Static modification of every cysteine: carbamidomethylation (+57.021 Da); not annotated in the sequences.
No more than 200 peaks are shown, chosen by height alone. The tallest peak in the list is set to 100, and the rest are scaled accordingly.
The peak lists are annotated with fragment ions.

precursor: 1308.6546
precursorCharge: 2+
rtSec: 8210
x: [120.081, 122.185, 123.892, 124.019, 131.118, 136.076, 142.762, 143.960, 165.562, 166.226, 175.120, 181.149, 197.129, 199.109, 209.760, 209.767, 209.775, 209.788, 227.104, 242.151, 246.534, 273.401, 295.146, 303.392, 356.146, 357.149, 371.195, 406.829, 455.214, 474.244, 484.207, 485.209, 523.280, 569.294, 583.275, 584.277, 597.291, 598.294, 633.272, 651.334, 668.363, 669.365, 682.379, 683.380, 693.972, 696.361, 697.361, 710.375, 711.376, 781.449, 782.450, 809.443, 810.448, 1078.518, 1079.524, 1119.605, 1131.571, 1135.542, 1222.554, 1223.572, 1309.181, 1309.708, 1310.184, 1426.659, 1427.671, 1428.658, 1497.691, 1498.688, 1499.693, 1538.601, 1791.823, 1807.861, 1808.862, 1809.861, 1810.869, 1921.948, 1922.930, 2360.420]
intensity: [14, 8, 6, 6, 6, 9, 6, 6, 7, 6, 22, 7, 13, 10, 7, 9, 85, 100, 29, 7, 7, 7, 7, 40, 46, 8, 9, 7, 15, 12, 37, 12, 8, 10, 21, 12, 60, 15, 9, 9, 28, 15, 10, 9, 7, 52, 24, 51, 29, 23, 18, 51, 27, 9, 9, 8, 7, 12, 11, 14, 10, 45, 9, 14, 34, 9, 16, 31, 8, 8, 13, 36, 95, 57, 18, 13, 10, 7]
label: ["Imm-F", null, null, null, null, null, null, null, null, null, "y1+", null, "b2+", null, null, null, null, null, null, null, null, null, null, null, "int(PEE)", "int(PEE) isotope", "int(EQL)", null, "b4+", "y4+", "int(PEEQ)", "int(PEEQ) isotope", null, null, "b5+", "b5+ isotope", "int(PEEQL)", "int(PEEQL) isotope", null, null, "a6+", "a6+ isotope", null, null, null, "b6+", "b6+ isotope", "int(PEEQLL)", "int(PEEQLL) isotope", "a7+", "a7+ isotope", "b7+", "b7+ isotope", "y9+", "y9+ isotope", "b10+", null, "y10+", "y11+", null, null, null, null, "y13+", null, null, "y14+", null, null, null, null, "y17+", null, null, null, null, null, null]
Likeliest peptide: VPEEQLLPNVAGFSGPFSCLNNAR
Estimated probability: 0.99
Lower-ranked matches: nothing close
Modified residues: only the fixed ones | Elemental formula: C115H178N32O36S | Matched intensity: 47% | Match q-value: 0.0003 | Source protein: glutaryl-CoA dehydrogenase (ETF) (152078_at, Q9VMC6) | Position in protein: 254-277 | Protein's organism: Drosophila melanogaster | Neutral mass: 2615.295 Da | Residues whose order the peaks leave open: V1-P2, P8-V10, G12-F13, P16-L20, N21-A23

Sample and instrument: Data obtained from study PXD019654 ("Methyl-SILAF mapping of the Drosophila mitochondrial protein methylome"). Biological source: Drosophila melanogaster. Proteins were digested with trypsin. The experiment used HCD for fragmentation.